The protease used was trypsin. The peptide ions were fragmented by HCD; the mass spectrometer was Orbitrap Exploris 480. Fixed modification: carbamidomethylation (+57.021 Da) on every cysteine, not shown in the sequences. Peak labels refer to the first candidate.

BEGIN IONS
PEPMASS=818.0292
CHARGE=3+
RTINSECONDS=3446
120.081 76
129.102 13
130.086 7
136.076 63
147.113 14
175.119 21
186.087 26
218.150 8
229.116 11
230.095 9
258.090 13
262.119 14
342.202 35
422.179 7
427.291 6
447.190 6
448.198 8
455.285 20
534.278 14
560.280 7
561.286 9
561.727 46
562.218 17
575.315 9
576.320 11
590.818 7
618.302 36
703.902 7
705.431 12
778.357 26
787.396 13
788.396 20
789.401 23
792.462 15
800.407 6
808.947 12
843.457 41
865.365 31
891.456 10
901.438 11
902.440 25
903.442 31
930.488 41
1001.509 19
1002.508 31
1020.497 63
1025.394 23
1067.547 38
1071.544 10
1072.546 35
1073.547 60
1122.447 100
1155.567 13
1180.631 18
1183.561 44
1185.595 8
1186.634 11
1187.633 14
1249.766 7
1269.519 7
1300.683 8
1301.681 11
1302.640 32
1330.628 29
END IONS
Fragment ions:
y1: 175.12
y3: 422.18
y5: 618.30
y7: 865.37
y8: 1025.39
y9: 1122.45
y9^2+: 561.73
y10: 1269.52
b7: 891.46
b8: 1020.50
b9: 1183.56
b10: 1330.63
a9: 1155.57
a10: 1302.64
internal-DL: 229.12
internal-PC-CO: 230.10
internal-PC: 258.09
imm. F: 120.08
imm. Y: 136.08
Suggested sequence: TYRLEDLEYFPCSCPVCSR (confidence 99%)
Modifications: only the fixed ones; Monoisotopic mass: 2451.0657 Da; Explained intensity: 45%; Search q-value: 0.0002; Order taken from the database: T1-L7, S13-C14, P15-V16, C17-S18